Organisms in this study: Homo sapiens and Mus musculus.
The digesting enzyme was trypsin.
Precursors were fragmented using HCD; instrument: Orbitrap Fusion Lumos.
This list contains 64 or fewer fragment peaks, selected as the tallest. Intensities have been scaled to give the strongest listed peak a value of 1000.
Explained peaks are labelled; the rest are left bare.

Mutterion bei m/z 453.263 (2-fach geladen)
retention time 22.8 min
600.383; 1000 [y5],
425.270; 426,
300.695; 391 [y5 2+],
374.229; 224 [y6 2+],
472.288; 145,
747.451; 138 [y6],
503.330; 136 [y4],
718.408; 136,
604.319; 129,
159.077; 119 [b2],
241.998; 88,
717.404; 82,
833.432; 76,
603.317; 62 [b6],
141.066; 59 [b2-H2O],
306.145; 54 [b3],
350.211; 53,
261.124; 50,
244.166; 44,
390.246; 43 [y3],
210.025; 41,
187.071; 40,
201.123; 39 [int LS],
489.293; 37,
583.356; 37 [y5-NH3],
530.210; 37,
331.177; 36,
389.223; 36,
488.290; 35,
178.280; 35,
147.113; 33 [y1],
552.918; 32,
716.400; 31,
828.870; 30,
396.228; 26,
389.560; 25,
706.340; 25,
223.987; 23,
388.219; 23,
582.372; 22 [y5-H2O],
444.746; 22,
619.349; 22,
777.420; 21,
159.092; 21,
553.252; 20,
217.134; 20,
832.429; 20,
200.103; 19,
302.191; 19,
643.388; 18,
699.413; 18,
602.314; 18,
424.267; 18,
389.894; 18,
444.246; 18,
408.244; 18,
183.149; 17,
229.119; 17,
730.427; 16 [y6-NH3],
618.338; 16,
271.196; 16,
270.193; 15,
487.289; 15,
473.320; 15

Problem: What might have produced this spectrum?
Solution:
* SAFPLSRK, 99%

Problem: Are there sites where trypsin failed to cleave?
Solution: 1, after R7.

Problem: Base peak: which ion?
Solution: m/z 600.383 is labelled y5, which refers to the last 5 residues (PLSRK), charge 1+.

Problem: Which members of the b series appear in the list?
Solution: b2, b3 and b6.

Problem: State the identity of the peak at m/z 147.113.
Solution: The ion y1 accounts for m/z 147.113: the last residue (K), charge 1+.